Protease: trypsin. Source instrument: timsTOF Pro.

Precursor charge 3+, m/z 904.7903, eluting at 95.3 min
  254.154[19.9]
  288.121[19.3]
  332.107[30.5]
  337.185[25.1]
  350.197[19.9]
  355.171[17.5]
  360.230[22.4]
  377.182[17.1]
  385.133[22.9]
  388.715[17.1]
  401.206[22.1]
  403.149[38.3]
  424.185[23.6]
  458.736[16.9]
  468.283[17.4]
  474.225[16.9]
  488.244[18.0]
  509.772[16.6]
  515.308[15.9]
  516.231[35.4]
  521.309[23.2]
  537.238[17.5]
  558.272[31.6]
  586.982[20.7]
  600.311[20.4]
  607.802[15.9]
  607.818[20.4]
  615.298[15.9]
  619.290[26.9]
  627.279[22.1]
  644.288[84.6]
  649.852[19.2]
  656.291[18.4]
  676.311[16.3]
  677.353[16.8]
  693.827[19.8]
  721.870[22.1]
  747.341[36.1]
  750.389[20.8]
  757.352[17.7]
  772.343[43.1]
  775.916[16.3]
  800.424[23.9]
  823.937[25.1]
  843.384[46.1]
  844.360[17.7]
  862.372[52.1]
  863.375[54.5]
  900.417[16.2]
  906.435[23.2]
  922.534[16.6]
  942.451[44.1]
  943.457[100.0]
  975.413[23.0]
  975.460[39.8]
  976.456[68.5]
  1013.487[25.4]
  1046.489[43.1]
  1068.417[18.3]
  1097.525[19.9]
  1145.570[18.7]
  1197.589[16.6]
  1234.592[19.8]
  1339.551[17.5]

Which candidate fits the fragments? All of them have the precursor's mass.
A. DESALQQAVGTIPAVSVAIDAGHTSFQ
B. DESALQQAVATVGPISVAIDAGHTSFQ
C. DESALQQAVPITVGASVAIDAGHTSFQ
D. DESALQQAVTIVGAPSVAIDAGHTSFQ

B: DESALQQAVATVGPISVAIDAGHTSFQ.

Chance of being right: 99%
Fragment annotation: 288.121 (int. ESA), 332.107 (b3), 385.133 (b4-H2O), 401.206 (int. ESAL), 403.149 (b4), 468.283 (int. PISVA), 516.231 (b5), 607.802 (y12-H2O^2), 619.290 (y5), 644.288 (b6), 676.311 (y6), 721.870 (y14^2), 747.341 (y7), 750.389 (y15^2), 772.343 (b7), 843.384 (b8), 844.360 (y8-H2O), 862.372 (y8), 863.375 (y8 iso1), 942.451 (b9), 975.460 (y9), 1013.487 (b10), 1046.489 (y10), 1097.525 (b11-NH3), 1145.570 (y11)